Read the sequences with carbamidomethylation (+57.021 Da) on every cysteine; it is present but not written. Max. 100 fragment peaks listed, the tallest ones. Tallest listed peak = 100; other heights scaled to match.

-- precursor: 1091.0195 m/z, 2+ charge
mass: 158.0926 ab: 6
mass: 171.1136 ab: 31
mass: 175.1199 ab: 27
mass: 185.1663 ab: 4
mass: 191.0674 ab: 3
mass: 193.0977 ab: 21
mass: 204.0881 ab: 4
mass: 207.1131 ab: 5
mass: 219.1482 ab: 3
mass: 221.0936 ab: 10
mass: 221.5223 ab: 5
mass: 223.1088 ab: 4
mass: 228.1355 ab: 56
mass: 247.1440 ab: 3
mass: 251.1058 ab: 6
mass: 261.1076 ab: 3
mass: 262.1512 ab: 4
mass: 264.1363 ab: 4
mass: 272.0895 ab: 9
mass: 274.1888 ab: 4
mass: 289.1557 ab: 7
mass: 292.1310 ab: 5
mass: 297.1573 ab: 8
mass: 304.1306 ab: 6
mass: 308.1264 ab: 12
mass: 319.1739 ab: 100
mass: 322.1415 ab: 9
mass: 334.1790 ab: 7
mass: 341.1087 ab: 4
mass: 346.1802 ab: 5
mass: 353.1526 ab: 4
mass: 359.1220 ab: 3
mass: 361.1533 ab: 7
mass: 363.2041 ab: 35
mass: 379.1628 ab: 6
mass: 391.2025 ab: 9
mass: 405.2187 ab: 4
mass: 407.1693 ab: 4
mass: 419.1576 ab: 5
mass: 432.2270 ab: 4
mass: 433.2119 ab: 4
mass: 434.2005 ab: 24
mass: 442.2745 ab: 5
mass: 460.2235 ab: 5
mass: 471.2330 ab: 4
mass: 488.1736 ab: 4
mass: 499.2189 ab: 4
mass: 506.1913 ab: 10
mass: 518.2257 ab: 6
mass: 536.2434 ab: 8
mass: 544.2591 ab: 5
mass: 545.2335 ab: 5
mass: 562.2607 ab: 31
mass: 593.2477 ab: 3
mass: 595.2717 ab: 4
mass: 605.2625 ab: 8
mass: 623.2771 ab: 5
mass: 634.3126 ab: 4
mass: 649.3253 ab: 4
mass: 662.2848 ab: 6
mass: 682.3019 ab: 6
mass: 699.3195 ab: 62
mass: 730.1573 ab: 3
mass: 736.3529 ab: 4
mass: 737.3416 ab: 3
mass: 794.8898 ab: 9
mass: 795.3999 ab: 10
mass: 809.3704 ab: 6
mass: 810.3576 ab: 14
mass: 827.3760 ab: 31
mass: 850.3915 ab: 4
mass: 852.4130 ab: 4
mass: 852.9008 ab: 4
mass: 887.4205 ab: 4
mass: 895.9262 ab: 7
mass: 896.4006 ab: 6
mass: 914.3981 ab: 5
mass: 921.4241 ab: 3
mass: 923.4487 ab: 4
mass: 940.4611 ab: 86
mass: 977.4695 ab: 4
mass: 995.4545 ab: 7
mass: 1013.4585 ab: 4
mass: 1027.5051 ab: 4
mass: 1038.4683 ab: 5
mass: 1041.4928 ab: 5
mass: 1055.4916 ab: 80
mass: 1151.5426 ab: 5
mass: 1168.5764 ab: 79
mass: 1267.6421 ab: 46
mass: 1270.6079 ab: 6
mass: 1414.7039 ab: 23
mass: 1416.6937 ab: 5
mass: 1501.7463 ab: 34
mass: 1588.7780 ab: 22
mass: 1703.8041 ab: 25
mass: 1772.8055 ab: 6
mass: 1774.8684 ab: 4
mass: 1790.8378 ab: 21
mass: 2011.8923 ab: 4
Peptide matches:
#1 VAGYSN(deam)SSFVIDLQHQDGSR (prob. 0.99)
Molecular formula: C93H141N27O34
Monoisotopic mass: 2180.0134 Da
Intensity explained: 81%
Bond coverage: 19 of 19
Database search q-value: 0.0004
Species: Kuenenia stuttgartiensis
Neutral mass: 2180.024 Da
Residues whose order the peaks leave open: none
Identified fragments:
175.1199  y1
262.1512  y2
319.1739  y3
434.2005  y4
562.2607  y5
699.3195  y6
827.3760  y7
940.4611  y8
1055.4916  y9
1168.5764  y10
1267.6421  y11
1414.7039  y12
1501.7463  y13
1588.7780  y14
794.8898  y14++
1703.8041  y15
852.4130  y15++
1790.8378  y16
895.9262  y16++
1041.4928  y19++
171.1136  b2
228.1355  b3
391.2025  b4
914.3981  b9
1013.4585  b10
158.0926  y1-NH3
545.2335  y5-NH3
682.3019  y6-NH3
809.3704  y7-H2O
810.3576  y7-NH3
923.4487  y8-NH3
1038.4683  y9-NH3
1151.5426  y10-NH3
1772.8055  y16-H2O
887.4205  y16-NH3++
460.2235  b5-H2O
662.2848  b7-H2O
995.4545  b10-H2O
363.2041  a4
193.0977  int. GY-CO
219.1482  int. FV-CO
221.0936  int. GY
223.1088  int. YS-CO
247.1440  int. FV
251.1058  int. YS
292.1310  int. AGY
304.1306  int. SSF-H2O
308.1264  int. GYS
322.1415  int. SSF
334.1790  int. SFV
379.1628  int. AGYS

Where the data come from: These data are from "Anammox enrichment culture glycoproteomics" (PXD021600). The study covers Candidatus Kuenenia stuttgartensis and Candidatus Brocadia sapporoensis. Sample details: material: enrichment culture biomass. The digest was prepared with trypsin. These are HCD spectra acquired on Q Exactive.